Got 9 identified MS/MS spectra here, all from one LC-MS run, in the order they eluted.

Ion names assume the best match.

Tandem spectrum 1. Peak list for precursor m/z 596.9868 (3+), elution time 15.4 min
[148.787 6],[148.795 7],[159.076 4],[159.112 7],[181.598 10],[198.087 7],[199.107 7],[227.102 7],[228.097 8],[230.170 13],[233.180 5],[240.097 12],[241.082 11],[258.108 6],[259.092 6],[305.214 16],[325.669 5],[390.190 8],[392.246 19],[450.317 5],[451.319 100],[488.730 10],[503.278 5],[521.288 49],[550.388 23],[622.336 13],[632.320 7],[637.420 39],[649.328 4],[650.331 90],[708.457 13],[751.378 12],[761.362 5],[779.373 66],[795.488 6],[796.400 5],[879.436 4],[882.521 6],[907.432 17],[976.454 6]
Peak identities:
m/z 451.319: y_1
m/z 550.388: y_2
m/z 637.420: y_3
m/z 708.457: y_4
m/z 795.488: y_5
m/z 882.521: y_6
m/z 392.246: b_1
m/z 521.288: b_2
m/z 650.331: b_3
m/z 779.373: b_4
m/z 907.432: b_5
m/z 503.278: b_2-H2O
m/z 632.320: b_3-H2O
m/z 761.362: b_4-H2O
m/z 976.454: b_6-H2O
m/z 622.336: a_3
m/z 751.378: a_4
m/z 879.436: a_5
m/z 159.076: int SA
m/z 240.097: int EQ-H2O
m/z 241.082: int EE-H2O
m/z 258.108: int EQ
m/z 259.092: int EE
m/z 305.214: intact tag
Rank 1: (+304.21)-SEEEQSSASVK(+304.21)
ID confidence: 99%
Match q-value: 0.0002
Precursor neutral mass: 1787.939 Da

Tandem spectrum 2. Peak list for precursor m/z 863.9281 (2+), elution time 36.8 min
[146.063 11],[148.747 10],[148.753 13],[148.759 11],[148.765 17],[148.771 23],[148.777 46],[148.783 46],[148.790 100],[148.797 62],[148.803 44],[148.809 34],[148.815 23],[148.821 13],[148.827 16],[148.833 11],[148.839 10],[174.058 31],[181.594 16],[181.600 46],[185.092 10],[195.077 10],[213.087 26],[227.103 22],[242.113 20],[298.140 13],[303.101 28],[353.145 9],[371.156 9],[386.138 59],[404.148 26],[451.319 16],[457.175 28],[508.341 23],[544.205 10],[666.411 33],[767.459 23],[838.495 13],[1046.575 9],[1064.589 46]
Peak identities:
m/z 451.319: y_1
m/z 508.341: y_2
m/z 666.411: y_4
m/z 767.459: y_5
m/z 838.495: y_6
m/z 1064.589: y_8
m/z 174.058: b_1
m/z 303.101: b_2
m/z 404.148: b_3
m/z 1046.575: y_8-H2O
m/z 386.138: b_3-H2O
m/z 457.175: b_4-H2O
m/z 544.205: b_5-H2O
m/z 146.063: a_1
m/z 298.140: int PEA
Rank 1: (+42.01)-METASTPEATGTGK(+304.21)
ID confidence: 99%
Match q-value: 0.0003
Precursor neutral mass: 1725.842 Da

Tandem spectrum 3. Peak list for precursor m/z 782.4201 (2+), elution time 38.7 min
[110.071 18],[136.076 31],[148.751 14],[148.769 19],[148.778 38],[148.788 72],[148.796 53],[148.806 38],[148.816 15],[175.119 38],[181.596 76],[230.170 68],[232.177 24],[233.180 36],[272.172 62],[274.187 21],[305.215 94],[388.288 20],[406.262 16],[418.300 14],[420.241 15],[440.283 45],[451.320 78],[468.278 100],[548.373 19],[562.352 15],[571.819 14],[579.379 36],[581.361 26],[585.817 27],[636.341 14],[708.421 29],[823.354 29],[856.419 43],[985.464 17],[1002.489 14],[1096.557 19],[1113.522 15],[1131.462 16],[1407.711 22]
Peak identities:
m/z 451.320: y_1
m/z 579.379: y_2
m/z 708.421: y_3
m/z 1096.557: y_6
m/z 468.278: b_1
m/z 581.361: b_2
m/z 856.419: b_4
m/z 985.464: b_5
m/z 1113.522: b_6
m/z 562.352: y_2-NH3
m/z 440.283: a_1
m/z 136.076: Imm-Y
m/z 305.215: intact tag
Rank 1: (+304.21)-YLC(+57.02)DEQK(+304.21)
ID confidence: 99%
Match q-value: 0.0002
Precursor neutral mass: 1562.826 Da

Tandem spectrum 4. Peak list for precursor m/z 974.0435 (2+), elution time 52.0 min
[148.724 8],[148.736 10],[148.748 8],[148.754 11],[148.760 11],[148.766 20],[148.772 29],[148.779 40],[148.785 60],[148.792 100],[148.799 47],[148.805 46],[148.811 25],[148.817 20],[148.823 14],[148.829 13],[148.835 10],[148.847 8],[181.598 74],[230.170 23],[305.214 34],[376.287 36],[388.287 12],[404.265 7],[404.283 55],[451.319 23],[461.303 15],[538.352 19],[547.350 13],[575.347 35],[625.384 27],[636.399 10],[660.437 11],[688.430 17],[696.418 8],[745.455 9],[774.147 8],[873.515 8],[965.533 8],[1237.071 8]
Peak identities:
m/z 451.319: y_1
m/z 538.352: y_2
m/z 625.384: y_3
m/z 696.418: y_4
m/z 404.283: b_1
m/z 461.303: b_2
m/z 575.347: b_3
m/z 688.430: b_4
m/z 745.455: b_5
m/z 873.515: b_6
m/z 376.287: a_1
m/z 547.350: a_3
m/z 660.437: a_4
m/z 965.533: precursor-NH3++
m/z 305.214: intact tag
Rank 1: (+304.21)-VGNIGQTNYASSK(+304.21)
ID confidence: 99%
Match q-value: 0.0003
Precursor neutral mass: 1946.072 Da

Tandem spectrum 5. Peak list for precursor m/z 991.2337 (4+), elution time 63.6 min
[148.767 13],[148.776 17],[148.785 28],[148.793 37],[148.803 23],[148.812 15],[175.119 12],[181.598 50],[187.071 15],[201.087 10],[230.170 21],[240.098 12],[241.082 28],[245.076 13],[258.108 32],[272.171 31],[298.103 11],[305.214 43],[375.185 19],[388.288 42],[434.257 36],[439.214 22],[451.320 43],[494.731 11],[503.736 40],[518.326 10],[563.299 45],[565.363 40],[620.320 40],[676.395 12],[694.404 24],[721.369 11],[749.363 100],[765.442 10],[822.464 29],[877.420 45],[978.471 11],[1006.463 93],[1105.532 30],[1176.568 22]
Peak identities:
m/z 451.320: y_1
m/z 565.363: y_2
m/z 694.404: y_3
m/z 765.442: y_4
m/z 822.464: y_5
m/z 434.257: b_1
m/z 563.299: b_2
m/z 620.320: b_3
m/z 749.363: b_4
m/z 877.420: b_5
m/z 1006.463: b_6
m/z 1105.532: b_7
m/z 1176.568: b_8
m/z 676.395: y_3-H2O
m/z 721.369: a_4
m/z 978.471: a_6
m/z 187.071: int EG
m/z 201.087: int EA
m/z 240.098: int EQ-H2O
m/z 245.076: int DE
m/z 258.108: int EQ
m/z 305.214: intact tag
Rank 1: (+304.21)-EEGEQEVAVDEGSDENK(+304.21)VEAEEEGAENK(+304.21)
ID confidence: 90%
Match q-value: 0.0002
Precursor neutral mass: 3960.906 Da

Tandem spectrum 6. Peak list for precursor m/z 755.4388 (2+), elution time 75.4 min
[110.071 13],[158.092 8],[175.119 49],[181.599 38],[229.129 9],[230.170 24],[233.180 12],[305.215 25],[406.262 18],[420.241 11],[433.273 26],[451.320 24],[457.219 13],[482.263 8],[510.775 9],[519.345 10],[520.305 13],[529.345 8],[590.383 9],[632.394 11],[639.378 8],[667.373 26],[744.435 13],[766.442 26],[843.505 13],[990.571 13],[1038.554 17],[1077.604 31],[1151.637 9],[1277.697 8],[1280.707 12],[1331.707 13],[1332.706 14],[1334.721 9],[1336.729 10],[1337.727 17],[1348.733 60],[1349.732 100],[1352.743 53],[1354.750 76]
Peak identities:
m/z 175.119: y_1
m/z 529.345: y_5
m/z 744.435: y_7
m/z 843.505: y_8
m/z 990.571: y_9
m/z 1077.604: y_10
m/z 433.273: b_1
m/z 520.305: b_2
m/z 667.373: b_3
m/z 766.442: b_4
m/z 1038.554: b_7
m/z 1151.637: b_8
m/z 158.092: y_1-NH3
m/z 229.129: y_2-NH3
m/z 639.378: a_3
m/z 305.215: intact tag
Rank 1: (+304.21)-QSFVQSGLLAR
ID confidence: 99%
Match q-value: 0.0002
Precursor neutral mass: 1508.863 Da

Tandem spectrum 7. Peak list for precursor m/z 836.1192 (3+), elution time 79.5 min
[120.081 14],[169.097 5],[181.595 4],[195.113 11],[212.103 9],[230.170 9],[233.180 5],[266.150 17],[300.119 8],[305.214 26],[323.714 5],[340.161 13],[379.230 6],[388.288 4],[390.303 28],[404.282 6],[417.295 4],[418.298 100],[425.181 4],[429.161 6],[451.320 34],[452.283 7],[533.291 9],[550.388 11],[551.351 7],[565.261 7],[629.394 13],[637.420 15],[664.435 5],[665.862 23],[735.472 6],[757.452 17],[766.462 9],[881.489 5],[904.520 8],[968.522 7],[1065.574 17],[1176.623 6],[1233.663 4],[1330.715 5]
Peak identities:
m/z 451.320: y_1
m/z 550.388: y_2
m/z 637.420: y_3
m/z 766.462: y_4
m/z 881.489: y_5
m/z 968.522: y_6
m/z 1065.574: y_7
m/z 533.291: y_7++
m/z 1233.663: y_9
m/z 1330.715: y_10
m/z 665.862: y_10++
m/z 418.298: b_1
m/z 629.394: b_3
m/z 757.452: b_4
m/z 904.520: b_5
m/z 1176.623: b_8
m/z 390.303: a_1
m/z 169.097: int PA
m/z 195.113: int PP
m/z 212.103: int PN
m/z 266.150: int PPA
m/z 300.119: int PSD
m/z 340.161: int PNQ
m/z 429.161: int PSDE
m/z 565.261: int PPAPSD
m/z 120.081: Imm-F
m/z 305.214: intact tag
Rank 1: (+304.21)-IPNQFQGSPPAPSDESVK(+304.21)
ID confidence: 99%
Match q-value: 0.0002
Precursor neutral mass: 2505.336 Da

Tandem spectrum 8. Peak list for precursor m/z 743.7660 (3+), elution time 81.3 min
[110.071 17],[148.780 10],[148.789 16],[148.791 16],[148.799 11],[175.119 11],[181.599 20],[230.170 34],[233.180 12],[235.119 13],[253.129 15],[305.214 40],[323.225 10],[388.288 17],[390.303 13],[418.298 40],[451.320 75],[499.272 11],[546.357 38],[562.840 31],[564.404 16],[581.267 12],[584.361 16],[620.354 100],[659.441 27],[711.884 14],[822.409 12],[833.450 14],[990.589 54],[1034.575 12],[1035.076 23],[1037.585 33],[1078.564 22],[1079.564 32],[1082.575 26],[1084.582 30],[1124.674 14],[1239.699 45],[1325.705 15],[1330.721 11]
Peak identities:
m/z 451.320: y_1
m/z 564.404: y_2
m/z 990.589: y_6
m/z 418.298: b_1
m/z 546.357: b_2
m/z 659.441: b_3
m/z 1124.674: b_7
m/z 562.840: b_7++
m/z 1239.699: b_8
m/z 620.354: b_8++
m/z 833.450: b_12++
m/z 390.303: a_1
m/z 581.267: int PRPDD
m/z 305.214: intact tag
Rank 1: (+304.21)-IQIPRPDDPSNQIK(+304.21)
ID confidence: 99%
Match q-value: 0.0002
Precursor neutral mass: 2228.276 Da

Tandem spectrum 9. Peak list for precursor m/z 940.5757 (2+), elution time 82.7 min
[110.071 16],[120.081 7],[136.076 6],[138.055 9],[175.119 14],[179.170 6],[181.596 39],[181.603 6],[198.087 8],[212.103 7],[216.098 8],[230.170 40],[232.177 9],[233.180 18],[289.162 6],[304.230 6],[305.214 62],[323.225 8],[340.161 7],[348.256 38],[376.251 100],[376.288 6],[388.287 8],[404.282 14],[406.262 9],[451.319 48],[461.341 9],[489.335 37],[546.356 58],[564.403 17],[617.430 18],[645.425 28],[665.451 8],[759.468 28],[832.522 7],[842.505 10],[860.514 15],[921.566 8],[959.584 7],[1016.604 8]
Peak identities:
m/z 451.319: y_1
m/z 564.403: y_2
m/z 665.451: y_3
m/z 921.566: y_6
m/z 376.251: b_1
m/z 489.335: b_2
m/z 546.356: b_3
m/z 645.425: b_4
m/z 759.468: b_5
m/z 860.514: b_6
m/z 959.584: b_7
m/z 1016.604: b_8
m/z 842.505: b_6-H2O
m/z 348.256: a_1
m/z 461.341: a_2
m/z 617.430: a_4
m/z 832.522: a_6
m/z 198.087: int NT-H2O
m/z 216.098: int NT
m/z 305.214: intact tag
Rank 1: (+304.21)-ALGVNTVGAQTLK(+304.21)
ID confidence: 99%
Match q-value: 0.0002
Precursor neutral mass: 1879.137 Da

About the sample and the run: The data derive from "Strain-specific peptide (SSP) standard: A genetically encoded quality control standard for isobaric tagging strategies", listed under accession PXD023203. Sample species: Mus musculus. A TMTpro 16-plex reference sample built from liver proteomes of eight genetically divergent mouse strains serves as a standard to measure reporter-ion interference, using peptides carrying strain-specific missense variants. The same mixed standard was injected in triplicate with three acquisition methods (high-resolution MS2, SPS-MS3, real-time-search MS3), each with and without FAIMS ion mobility. The sample: material: liver; mixed channels: liver from 8 mouse strains (129S1/SvImJ, A/J, C57BL/6J, CAST/EiJ, NOD/ShiLtJ, NZO/HlLtJ, PWK/PhJ, WSB/EiJ). Digestion of the proteins employed trypsin. Setup: Orbitrap Eclipse, HCD.